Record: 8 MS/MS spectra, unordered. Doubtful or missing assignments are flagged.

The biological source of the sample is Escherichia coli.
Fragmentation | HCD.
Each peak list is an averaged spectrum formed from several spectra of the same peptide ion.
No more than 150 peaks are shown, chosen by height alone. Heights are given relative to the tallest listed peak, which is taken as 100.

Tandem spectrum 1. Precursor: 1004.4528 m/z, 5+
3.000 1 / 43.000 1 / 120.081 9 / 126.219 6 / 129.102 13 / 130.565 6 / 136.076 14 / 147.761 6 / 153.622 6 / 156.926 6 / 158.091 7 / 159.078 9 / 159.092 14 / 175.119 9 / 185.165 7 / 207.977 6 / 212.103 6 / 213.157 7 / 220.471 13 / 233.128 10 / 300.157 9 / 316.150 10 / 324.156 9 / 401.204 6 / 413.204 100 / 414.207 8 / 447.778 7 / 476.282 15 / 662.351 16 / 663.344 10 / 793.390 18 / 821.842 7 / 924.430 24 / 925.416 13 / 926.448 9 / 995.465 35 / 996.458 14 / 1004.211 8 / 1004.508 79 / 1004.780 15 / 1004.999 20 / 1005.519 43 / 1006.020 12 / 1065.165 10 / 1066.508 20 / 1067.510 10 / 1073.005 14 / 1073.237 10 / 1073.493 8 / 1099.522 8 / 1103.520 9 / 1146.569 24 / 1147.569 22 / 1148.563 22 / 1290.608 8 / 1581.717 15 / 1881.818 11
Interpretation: ADLTGC[+57.0215]NPGWGC[+57.0215]EGAINHQLAAYELTHTVTHN[+0.9840]QGNYAAMMADTISR (confidence 20%); ADLTGC[+57.0215]NPGWGC[+57.0215]EGAINHQLAAYELTHTVTHNQGN[+0.9840]YAAMMADTISR (confidence 15%); ADLTGC[+57.0215]NPGWGC[+57.0215]EGAIN[+0.9840]HQLAAYELTHTVTHNQGNYAAMMADTISR (confidence 10%); ADLTGC[+57.0215]N[+0.9840]PGWGC[+57.0215]EGAINHQLAAYELTHTVTHNQGNYAAMMADTISR (confidence 10%)
Fragment assignments, assuming the first: y9+ = 995.465 | y8+ = 924.430 | y10+ = 1066.508 | y7+ = 793.390 | y6+ = 662.351 | y4+ = 476.282 | Y immonium = 136.076 | y9+ isotope = 996.458 | W immonium = 159.092 | y17+ = 1881.818 | y6+ isotope = 663.344 | y10+ isotope = 1067.510 | a2+ = 159.078 | y1+ = 175.119 | b3+ = 300.157 | y1-NH3+ = 158.091 | b4+ = 401.204

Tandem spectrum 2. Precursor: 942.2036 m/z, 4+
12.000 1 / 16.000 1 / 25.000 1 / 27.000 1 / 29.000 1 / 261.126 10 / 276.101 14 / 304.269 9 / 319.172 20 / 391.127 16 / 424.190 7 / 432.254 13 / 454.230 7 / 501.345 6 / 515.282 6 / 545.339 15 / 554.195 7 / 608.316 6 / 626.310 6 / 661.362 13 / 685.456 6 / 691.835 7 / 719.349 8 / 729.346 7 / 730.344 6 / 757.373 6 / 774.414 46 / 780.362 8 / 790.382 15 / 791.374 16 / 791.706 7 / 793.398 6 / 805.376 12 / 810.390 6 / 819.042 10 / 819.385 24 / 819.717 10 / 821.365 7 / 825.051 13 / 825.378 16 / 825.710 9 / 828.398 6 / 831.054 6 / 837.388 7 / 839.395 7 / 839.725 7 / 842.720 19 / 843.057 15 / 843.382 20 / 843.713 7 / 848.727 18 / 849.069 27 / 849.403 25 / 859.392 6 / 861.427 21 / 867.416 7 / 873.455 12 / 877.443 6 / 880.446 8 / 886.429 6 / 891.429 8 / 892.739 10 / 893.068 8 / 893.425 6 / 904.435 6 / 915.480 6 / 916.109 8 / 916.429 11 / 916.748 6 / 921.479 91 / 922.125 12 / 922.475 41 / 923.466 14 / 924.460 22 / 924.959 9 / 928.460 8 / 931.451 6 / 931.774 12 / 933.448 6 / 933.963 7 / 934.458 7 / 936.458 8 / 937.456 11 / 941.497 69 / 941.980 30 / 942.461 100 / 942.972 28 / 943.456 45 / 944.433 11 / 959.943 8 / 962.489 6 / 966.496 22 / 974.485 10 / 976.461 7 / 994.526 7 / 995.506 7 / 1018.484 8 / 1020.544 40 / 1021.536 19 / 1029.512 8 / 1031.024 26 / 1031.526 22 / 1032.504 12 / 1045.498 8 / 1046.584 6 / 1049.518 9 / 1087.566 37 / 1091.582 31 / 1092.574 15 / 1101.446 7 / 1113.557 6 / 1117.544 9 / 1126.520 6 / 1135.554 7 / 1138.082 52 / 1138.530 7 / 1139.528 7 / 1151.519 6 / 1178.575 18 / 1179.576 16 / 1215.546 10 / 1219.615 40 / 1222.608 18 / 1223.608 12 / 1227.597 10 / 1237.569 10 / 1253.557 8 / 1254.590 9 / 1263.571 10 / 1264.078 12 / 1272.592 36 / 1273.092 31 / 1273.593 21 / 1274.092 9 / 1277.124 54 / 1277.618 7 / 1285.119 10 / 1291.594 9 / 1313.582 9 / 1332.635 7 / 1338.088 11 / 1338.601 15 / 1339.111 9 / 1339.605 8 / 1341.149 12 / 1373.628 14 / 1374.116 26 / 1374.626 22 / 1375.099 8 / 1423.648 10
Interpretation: ADKSLEANN[+0.9840]GHDGTWIAHPGLADTAMAVFNDILGSR (confidence 80%); ADKSLEAN[+0.9840]NGHDGTWIAHPGLADTAMAVFNDILGSR (confidence 10%)
Species: Escherichia coli
Fragment assignments, assuming the first: y8+ = 921.479 | y7+ = 774.414 | y8+ isotope = 922.475 | y23-H2O++ = 1219.615 | y9+ = 1020.544 | b25++ = 1272.592 | b25++ isotope = 1273.092 | y10+ = 1091.582 | b25+++ isotope = 849.069 | b27++ isotope = 1374.116 | b25+++ 2nd isotope = 849.403 | b27++ 2nd isotope = 1374.626 | y18++ = 924.460 | b25++ 2nd isotope = 1273.593 | y3+ = 319.172 | y9+ isotope = 1021.536 | y11+ = 1222.608 | b25+++ = 848.727 | b24+++ isotope = 825.378 | b23+++ = 791.374 | y5+ = 545.339 | b26++ isotope = 1338.601 | y10+ isotope = 1092.574 | y8+ 2nd isotope = 923.466 | b27++ = 1373.628 | y4+ = 432.254 | b24+++ = 825.051 | b25-H2O++ isotope = 1264.078 | y11+ isotope = 1223.608 | b9+ = 944.433 | b26++ = 1338.088 | a9+ = 916.429 | b25-H2O++ = 1263.571 | y18++ isotope = 924.959 | b24+++ 2nd isotope = 825.710 | b25++ 3rd isotope = 1274.092 | b26++ 2nd isotope = 1339.111 | b26++ 3rd isotope = 1339.605 | b18++ = 959.943 | b27+++ = 916.109 | b12+ = 1253.557 | y17-NH3++ = 867.416 | b11+ isotope = 1139.528 | b21+++ = 729.346 | b11+ = 1138.530 | b23+++ isotope = 791.706 | int. PGLAD = 454.230 | y18-H2O++ = 915.480 | y7-NH3+ = 757.373 | b5+ = 515.282 | y8-NH3+ = 904.435 | b6-H2O+ = 626.310

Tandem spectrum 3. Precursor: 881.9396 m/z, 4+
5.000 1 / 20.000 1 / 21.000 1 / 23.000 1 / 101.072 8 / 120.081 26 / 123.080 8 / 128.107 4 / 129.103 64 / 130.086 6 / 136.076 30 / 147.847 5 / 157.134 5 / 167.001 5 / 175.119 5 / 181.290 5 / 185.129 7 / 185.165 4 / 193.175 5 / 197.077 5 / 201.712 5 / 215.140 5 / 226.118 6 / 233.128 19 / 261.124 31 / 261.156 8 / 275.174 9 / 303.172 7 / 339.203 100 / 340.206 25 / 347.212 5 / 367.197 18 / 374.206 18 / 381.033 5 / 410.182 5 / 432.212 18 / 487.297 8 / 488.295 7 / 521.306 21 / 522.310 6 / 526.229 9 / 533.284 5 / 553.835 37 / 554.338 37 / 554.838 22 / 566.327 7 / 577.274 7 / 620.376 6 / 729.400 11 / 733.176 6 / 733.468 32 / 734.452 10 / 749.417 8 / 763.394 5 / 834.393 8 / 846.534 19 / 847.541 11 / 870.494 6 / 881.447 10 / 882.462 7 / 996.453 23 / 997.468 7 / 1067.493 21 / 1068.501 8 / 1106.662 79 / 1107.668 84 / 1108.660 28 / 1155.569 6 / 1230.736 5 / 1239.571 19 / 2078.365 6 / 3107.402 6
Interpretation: ALLGLSGIFADDLPQN[+0.9840]ADFVGAVTAAYQQLC[+57.0215]ER (confidence 60%)
Fragment assignments: Y immonium = 136.076 | F immonium = 120.081 | y7+ = 996.453 | y8+ = 1067.493 | y10+ = 1239.571 | y8+ isotope = 1068.501 | Q immonium = 101.072 | y7+ isotope = 997.468 | y4+ = 577.274 | b2+ = 185.129 | y1+ = 175.119 | a2+ = 157.134

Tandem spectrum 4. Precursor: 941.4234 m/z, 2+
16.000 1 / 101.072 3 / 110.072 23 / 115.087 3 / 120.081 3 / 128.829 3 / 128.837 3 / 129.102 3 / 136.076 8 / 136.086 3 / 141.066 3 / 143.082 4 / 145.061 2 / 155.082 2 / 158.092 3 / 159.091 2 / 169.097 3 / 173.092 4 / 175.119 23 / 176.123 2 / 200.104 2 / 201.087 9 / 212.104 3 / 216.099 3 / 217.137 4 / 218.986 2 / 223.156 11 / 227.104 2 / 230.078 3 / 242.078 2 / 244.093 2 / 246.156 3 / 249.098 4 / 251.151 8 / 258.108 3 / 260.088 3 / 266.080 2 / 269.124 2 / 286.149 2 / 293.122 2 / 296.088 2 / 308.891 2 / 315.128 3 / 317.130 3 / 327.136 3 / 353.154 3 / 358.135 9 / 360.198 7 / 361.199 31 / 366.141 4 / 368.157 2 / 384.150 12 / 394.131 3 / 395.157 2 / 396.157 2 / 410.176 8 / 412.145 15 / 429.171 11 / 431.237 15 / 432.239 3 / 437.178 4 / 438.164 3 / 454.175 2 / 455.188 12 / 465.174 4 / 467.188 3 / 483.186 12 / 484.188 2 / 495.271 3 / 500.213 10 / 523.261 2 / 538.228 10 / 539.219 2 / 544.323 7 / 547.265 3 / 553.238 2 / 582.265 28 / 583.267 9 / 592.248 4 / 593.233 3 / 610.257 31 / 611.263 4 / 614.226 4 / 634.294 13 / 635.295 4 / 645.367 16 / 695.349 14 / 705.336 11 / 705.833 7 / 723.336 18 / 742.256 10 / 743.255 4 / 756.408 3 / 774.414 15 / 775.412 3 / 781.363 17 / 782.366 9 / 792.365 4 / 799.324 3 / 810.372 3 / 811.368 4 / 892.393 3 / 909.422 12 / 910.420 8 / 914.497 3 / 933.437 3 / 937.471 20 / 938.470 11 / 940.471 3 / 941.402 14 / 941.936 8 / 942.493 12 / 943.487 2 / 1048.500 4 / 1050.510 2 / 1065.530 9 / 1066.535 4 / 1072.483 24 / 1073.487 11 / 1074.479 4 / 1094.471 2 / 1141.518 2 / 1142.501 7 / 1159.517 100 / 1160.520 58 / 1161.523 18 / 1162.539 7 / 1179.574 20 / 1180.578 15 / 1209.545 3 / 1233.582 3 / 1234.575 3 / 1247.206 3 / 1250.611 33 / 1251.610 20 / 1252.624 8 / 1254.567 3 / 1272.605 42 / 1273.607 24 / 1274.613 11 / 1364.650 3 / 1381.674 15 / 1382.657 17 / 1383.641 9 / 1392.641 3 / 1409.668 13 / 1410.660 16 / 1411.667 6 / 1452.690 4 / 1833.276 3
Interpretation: AAGDN[+0.9840]AMANQYETLANAR (confidence 99%)
Bonds covered: 16 of 17
Species: Escherichia coli
Stretches of unproven order: none
Fragment assignments: y11+ = 1250.611 | y1+ = 175.119 | y11+ isotope = 1251.610 | y8+ = 937.471 | y10+ = 1179.574 | y12+ isotope = 1382.657 | y6+ = 645.367 | b5-H2O+ = 412.145 | y12+ = 1381.674 | y4+ = 431.237 | y7+ = 774.414 | y10+ isotope = 1180.578 | b6-H2O+ = 483.186 | y8+ isotope = 938.470 | y9+ = 1065.530 | y12+ 2nd isotope = 1383.641 | y11+ 2nd isotope = 1252.624 | Y immonium = 136.076 | y3+ = 360.198 | y5+ = 544.323 | y9+ isotope = 1066.535 | b2+ = 143.082 | b7-H2O+ = 614.226 | y13+ = 1452.690 | y9-NH3+ = 1048.500 | a2+ = 115.087 | y11-NH3+ = 1233.582 | int. MAN = 317.130 | y7-H2O+ = 756.408 | y4+ isotope = 432.239 | y11-NH3+ isotope = 1234.575 | b4+ = 315.128 | Q immonium = 101.072 | y7+ isotope = 775.412 | y2+ = 246.156 | y1-NH3+ = 158.092 | int. AGD = 244.093 | b6-H2O+ isotope = 484.188 | y1+ isotope = 176.123 | b3+ = 200.104
Apparently also in the isolation window: AEGSQHISYQFSGEWR/2 at m/z 941.43, with b2+ = 201.087 | b3+ = 258.108 | y2+ = 361.199 | y4+ = 547.265 | b6+ = 610.257 | y5+ = 634.294 | b7+ = 723.336 | y6+ = 781.363 | b8+ = 810.372 | y7+ = 909.422 | y8+ = 1072.483 | y9+ = 1159.517 | y10+ = 1272.605 | y11+ = 1409.668

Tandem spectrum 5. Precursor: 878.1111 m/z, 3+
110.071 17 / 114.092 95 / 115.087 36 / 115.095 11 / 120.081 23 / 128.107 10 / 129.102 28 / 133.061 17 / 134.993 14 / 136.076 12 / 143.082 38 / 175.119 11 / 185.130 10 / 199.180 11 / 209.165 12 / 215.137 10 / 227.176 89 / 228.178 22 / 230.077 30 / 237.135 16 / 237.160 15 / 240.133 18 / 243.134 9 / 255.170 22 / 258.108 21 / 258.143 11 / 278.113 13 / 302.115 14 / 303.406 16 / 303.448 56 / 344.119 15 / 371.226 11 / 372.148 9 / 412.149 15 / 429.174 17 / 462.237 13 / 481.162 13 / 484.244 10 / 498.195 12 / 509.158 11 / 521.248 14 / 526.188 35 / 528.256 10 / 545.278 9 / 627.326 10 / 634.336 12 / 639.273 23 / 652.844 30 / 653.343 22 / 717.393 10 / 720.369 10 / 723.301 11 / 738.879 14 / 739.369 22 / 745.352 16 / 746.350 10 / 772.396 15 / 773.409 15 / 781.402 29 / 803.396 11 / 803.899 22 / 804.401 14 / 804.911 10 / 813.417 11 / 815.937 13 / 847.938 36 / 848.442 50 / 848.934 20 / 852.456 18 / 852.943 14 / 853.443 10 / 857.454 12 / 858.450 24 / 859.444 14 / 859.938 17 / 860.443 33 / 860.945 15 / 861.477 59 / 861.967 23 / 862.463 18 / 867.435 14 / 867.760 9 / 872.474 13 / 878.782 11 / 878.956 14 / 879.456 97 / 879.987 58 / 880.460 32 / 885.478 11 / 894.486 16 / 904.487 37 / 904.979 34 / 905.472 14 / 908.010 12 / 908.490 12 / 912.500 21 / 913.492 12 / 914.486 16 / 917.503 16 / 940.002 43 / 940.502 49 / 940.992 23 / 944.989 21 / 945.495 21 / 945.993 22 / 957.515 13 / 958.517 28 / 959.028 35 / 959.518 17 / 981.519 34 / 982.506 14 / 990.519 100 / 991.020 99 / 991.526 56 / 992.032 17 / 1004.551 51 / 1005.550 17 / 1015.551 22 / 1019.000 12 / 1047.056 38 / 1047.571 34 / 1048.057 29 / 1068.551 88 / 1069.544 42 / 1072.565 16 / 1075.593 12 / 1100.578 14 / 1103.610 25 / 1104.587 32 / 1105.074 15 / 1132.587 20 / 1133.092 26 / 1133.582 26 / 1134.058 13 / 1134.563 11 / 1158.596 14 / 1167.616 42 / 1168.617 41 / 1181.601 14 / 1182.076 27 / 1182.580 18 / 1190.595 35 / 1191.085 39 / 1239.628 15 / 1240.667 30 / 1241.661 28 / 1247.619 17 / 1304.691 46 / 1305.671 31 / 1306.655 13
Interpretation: AADN[+0.9840]GNLTAISWIHVSSLFLQAM[+15.9949]R (confidence 45%); AADNGN[+0.9840]LTAISWIHVSSLFLQAM[+15.9949]R (confidence 45%)
Species: Escherichia coli
Fragment assignments, assuming the first: y9+ = 1068.551 | y9-CH4SO+ = 1004.551 | y10+ = 1167.616 | y9+ isotope = 1069.544 | y10+ isotope = 1168.617 | b2+ = 143.082 | a2+ = 115.087 | b6-H2O+ = 526.188 | y8+ = 981.519 | y11++ = 652.844 | y11-CH4SO+ = 1240.667 | y6+ = 781.402 | y11-CH4SO+ isotope = 1241.661 | y10-CH4SO+ = 1103.610 | F immonium = 120.081 | b7-H2O+ = 639.273 | y11++ isotope = 653.343 | b3+ = 258.108 | H immonium = 110.071 | y9-CH4SO+ isotope = 1005.550 | y7+ = 894.486 | b5-H2O+ = 412.149 | y8+ isotope = 982.506 | y4+ = 521.248 | y5+ = 634.336 | y1+ = 175.119

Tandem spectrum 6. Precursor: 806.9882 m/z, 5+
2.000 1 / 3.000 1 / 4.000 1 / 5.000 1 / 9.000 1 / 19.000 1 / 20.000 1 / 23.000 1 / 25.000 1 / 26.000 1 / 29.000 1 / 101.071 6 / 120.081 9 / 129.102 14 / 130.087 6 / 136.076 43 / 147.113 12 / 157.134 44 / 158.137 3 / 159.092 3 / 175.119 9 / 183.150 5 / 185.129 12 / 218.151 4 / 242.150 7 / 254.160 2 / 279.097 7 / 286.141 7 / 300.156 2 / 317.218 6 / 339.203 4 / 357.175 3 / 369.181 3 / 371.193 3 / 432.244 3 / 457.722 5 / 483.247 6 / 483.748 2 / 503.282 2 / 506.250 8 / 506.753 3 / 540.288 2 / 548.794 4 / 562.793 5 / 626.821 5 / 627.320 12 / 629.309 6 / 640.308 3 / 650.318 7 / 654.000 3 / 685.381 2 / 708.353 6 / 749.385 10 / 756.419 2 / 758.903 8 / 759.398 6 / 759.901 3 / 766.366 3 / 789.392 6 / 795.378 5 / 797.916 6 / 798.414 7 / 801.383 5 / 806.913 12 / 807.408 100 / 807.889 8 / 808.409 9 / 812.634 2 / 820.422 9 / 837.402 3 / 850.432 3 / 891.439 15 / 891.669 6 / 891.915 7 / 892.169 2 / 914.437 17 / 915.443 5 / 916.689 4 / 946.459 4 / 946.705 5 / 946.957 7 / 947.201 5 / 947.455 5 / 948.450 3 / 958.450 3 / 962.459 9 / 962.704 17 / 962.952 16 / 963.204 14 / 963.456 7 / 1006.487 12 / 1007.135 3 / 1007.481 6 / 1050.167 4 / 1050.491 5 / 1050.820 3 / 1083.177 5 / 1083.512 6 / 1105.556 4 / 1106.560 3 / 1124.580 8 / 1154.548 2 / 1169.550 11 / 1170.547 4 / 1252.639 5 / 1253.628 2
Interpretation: AIGEVTDVVEKEM[+15.9949]YTFEDRNGDSLTLRPEGTAGC[+57.0215]VR (confidence 60%)
Fragment assignments: a2+ = 157.134 | Y immonium = 136.076 | b12-NH3++ = 627.320 | b2+ = 185.129 | y1+ = 175.119 | F immonium = 120.081 | b11-NH3+ = 1124.580 | y14++ = 758.903 | int. GEV = 286.141 | b3+ = 242.150 | y14++ isotope = 759.398 | b12-H2O+ = 1252.639 | b11-NH3++ = 562.793 | b12-H2O++ = 626.821 | b4+ = 371.193 | a2+ isotope = 158.137 | y14++ 2nd isotope = 759.901 | int. IGE = 300.156 | b12-H2O+ isotope = 1253.628

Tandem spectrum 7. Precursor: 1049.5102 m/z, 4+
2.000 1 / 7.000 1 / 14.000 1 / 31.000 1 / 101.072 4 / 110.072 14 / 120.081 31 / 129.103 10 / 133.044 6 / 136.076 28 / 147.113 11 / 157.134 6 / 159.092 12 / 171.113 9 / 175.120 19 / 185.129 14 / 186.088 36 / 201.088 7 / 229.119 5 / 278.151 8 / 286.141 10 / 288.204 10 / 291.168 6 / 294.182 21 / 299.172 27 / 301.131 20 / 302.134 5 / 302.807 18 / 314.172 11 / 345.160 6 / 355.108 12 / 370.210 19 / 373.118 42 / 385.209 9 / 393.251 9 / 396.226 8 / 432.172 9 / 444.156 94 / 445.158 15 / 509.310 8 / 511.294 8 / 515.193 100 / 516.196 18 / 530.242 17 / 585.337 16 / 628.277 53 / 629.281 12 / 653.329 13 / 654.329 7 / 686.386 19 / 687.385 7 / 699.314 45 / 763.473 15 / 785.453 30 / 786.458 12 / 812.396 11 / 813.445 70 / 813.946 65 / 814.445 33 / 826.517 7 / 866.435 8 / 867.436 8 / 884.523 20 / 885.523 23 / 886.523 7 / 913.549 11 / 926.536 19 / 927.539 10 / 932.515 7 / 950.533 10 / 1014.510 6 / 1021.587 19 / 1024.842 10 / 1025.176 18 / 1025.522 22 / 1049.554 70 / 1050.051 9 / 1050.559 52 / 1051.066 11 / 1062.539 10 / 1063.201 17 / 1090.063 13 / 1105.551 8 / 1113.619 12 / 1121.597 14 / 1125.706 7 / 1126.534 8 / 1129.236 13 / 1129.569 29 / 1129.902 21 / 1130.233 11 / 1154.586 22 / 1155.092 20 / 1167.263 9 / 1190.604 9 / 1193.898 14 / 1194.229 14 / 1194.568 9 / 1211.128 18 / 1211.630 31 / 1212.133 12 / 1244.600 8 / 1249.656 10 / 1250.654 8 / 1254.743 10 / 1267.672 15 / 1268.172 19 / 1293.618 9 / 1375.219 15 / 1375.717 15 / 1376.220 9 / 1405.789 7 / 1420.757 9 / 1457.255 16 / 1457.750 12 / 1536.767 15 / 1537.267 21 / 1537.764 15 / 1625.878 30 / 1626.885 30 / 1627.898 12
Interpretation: ANIAC[+57.0215]PSILDYSILNDNDSMFNTPPTFAWYLSGLVFK (confidence 90%)
Bonds covered: 10 of 36
Stretches of unproven order: A1-N2, P6-T23, P24-W29, L31-L34
Fragment assignments: y14++ = 813.445 | y14++ isotope = 813.946 | b2+ = 186.088 | y14++ 2nd isotope = 814.445 | F immonium = 120.081 | y14+ = 1625.878 | y14+ isotope = 1626.885 | Y immonium = 136.076 | b3+ = 299.172 | y2+ = 294.182 | b4+ = 370.210 | y8+ = 926.536 | b5+ = 530.242 | y7+ = 763.473 | W immonium = 159.092 | y14+ 2nd isotope = 1627.898 | y1+ = 147.113 | y1-H2O+ = 129.103 | y8+ isotope = 927.539 | y3+ = 393.251 | C(cam) immonium = 133.044 | int. IAC[+57.0215] = 345.160

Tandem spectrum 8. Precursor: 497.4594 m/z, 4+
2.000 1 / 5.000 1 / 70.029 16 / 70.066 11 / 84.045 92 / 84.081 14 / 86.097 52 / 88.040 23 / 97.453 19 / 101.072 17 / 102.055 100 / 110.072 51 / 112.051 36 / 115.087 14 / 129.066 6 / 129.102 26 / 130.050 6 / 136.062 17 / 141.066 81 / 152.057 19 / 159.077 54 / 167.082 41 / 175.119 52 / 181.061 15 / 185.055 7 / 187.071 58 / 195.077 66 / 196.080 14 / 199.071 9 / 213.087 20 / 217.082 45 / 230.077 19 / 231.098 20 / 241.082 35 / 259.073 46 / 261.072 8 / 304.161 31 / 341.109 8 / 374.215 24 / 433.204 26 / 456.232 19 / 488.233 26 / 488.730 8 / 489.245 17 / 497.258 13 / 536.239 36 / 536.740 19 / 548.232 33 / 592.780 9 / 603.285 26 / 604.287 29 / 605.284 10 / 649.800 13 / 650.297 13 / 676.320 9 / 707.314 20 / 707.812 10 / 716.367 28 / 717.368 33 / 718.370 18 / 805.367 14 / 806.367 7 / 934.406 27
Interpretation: ADEEEN[+0.9840]NLHEEKDEER (confidence 50%); ADEEENN[+0.9840]LHEEKDEER (confidence 50%)
Species: Escherichia coli
Fragment assignments, assuming the first: E immonium = 102.055 | E-H2O immonium = 84.045 | b2+ = 187.071 | a2+ = 159.077 | y1+ = 175.119 | L/I immonium = 86.097 | H immonium = 110.072 | y8++ = 536.239 | y4+ = 548.232 | y2+ = 304.161 | y7+ = 934.406 | y3+ = 433.204 | D immonium = 88.040 | y11++ = 707.314 | y8++ isotope = 536.740 | K-NH3 immonium = 84.081 | y6+ = 805.367 | y10++ isotope = 650.297 | y10++ = 649.800 | y11++ isotope = 707.812 | y9++ = 592.780 | y5+ = 676.320 | y6+ isotope = 806.367